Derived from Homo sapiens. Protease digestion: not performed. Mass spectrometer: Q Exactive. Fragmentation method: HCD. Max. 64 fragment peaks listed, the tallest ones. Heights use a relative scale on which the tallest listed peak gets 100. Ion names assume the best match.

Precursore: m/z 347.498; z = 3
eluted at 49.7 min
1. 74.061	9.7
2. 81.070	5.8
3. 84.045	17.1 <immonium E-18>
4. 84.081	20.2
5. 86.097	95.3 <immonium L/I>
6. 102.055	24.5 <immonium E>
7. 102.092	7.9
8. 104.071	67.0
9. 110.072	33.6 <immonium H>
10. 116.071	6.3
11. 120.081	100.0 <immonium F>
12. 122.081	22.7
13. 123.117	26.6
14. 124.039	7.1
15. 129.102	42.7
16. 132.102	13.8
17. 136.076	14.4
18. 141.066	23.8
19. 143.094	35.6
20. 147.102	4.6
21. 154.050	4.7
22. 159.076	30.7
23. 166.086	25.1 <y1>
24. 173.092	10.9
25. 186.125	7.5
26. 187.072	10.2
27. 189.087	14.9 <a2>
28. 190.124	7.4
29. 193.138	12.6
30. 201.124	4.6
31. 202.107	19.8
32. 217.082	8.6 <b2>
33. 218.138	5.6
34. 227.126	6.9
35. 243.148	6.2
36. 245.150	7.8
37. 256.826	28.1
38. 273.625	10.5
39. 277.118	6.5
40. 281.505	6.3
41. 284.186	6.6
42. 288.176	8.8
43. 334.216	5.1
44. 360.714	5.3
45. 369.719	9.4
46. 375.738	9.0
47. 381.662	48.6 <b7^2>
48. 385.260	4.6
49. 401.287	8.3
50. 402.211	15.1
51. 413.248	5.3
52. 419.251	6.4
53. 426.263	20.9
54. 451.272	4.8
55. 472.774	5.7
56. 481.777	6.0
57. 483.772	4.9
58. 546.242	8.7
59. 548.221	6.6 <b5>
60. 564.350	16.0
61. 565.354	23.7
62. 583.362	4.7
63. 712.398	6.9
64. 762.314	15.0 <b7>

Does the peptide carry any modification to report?
No reportable modification.

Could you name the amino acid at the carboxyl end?
That is phenylalanine (F).

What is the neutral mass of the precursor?
1039.472 Da, obtained as 3 × (m/z − 1.00728).

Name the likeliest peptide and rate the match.
SEHGHVDLF
Estimated confidence: 0.95

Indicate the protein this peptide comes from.
Serine/threonine-protein kinase ATR (ATR, Q13535), residues 733 to 741.